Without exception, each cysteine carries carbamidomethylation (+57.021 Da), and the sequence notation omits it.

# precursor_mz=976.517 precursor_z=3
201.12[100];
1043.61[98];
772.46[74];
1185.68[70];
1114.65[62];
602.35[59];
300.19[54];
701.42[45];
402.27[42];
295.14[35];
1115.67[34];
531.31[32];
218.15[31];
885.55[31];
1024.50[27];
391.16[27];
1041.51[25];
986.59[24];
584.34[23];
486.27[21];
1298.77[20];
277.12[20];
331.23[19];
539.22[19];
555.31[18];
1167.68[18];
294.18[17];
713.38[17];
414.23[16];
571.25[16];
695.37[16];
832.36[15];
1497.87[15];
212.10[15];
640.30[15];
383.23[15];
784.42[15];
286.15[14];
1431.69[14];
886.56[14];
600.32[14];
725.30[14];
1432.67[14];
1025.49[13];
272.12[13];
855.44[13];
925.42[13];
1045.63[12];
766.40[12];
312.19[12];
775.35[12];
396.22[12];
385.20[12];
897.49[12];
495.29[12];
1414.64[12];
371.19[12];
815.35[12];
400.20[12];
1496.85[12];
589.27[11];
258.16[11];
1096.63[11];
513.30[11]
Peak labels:
218.15	y2
331.23	y3
402.27	y4
531.31	y5
602.35	y6
701.42	y7
772.46	y8
885.55	y9
986.59	y10
1043.61	y11
1114.65	y12
1185.68	y13
1298.77	y14
1496.85	y16
201.12	b2
300.19	b3
486.27	b4
600.32	b5
1041.51	b10
1431.69	b13
513.30	y5-H2O
584.34	y6-H2O
1096.63	y12-H2O
1167.68	y13-H2O
640.30	b6-NH3
925.42	b9-NH3
1024.50	b10-NH3
1414.64	b13-NH3
212.10	int. NP
272.12	int. AEA
277.12	int. FE
294.18	int. PTL-H2O
312.19	int. PTL
371.19	int. AVAE
383.23	int. PTLA
391.16	int. FEN
400.20	int. VWN
Match: TVVWNGPMGVFENPTLAAGTLAVAEALAK
Match confidence: very high
PTMs: none | Calculated monoisotopic mass: 2926.5263 Da | Explained intensity: 73% | Observed mass: 2926.529 Da | Order not shown by the fragments: T1-V2, G6-V10, F11-N13, P14-T15, A28-K29

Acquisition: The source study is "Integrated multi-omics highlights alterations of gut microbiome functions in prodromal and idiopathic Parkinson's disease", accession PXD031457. Peptides were generated by digestion with trypsin. Tandem mass spectra were obtained on Q Exactive HF.